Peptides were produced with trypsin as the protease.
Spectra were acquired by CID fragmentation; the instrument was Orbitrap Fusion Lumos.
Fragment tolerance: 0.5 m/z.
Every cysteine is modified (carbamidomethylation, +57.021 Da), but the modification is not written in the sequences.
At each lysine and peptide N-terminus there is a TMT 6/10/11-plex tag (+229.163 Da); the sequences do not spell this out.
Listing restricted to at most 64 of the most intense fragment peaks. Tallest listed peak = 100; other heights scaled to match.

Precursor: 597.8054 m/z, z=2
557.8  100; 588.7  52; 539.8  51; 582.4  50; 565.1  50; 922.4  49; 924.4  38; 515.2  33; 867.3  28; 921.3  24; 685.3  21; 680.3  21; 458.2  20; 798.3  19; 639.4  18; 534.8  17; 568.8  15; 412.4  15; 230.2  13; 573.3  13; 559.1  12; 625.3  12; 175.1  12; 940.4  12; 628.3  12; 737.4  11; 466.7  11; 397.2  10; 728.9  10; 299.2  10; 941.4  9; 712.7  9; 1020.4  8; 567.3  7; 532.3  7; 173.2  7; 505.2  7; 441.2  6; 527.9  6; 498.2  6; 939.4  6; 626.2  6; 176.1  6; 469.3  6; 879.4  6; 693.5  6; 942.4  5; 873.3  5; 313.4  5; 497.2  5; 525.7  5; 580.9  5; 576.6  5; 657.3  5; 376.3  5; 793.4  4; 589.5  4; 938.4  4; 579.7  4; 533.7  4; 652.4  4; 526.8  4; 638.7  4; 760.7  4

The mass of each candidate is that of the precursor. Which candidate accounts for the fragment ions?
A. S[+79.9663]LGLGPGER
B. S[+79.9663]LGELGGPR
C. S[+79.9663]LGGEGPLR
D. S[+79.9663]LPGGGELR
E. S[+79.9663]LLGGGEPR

A

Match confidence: 0.99
What each peak is:
588.7 p-H2O++
582.4 b4-H3PO4+
922.4 b8-H3PO4+
515.2 y5+
685.3 y7+
680.3 b4+
458.2 y4+
798.3 y8+
639.4 b5-H3PO4+
412.4 b2-H3PO4+
175.1 y1+
628.3 y6+
737.4 b5+
397.2 b1+
1020.4 b8+
567.3 b3+
441.2 y4-NH3+
498.2 y5-NH3+
469.3 b3-H3PO4+
873.3 b7-H2O+
497.2 y5-H2O+
793.4 b7-H3PO4+
652.4 a4+